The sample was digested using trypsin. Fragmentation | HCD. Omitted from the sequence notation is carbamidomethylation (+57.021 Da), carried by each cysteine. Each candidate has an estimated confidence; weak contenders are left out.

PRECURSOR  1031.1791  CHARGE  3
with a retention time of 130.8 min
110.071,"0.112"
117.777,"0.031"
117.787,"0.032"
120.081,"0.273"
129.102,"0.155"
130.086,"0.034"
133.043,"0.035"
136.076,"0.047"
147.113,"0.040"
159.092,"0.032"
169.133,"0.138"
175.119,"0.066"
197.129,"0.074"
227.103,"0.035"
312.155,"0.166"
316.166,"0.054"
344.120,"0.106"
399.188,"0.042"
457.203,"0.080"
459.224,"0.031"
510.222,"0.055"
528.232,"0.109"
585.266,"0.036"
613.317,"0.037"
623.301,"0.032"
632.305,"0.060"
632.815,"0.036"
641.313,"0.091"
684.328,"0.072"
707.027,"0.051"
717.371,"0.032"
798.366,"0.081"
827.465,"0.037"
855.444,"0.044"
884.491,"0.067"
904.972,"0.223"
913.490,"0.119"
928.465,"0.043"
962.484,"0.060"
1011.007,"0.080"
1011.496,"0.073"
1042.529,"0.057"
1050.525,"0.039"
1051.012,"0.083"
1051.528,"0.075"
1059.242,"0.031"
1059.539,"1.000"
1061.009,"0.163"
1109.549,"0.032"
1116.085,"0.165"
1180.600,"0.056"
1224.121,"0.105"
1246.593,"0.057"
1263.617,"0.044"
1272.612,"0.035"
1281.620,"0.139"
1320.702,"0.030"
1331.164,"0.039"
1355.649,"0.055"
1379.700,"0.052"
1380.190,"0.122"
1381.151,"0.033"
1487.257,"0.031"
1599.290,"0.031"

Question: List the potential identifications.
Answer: VSFPVDSELPPN(+0.98)VSVFIPPRDSFSGSGTR
Match probability: 99%
Other contenders: none close

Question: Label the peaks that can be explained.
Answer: y1 = 175.119, y8 = 798.366, y9++ = 457.203, y12 = 1263.617, y12++ = 632.305, y16++ = 855.444, y17++ = 904.972, y18++ = 962.484, y19++ = 1011.007, y20++ = 1059.539, y21++ = 1116.085, y22++ = 1180.600, y23++ = 1224.121, y24++ = 1281.620, y25++ = 1331.164, y26++ = 1379.700, b26++ = 1380.190, y5-H2O = 459.224, y12-NH3 = 1246.593, y12-H2O++ = 623.301, y20-H2O++ = 1050.525, y20-NH3++ = 1051.012, y24-H2O++ = 1272.612, b3-H2O = 316.166, internal PV-CO = 169.133, internal PV = 197.129, internal PVD = 312.155, internal PVDS = 399.188, internal PVDSE = 528.232, internal PVDSEL = 641.313, Imm-F = 120.081

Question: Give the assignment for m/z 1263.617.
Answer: m/z 1263.617 is y12: the last 12 residues (PPRDSFSGSGTR), charge 1+.

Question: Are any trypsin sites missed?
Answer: 1 in total, after R20.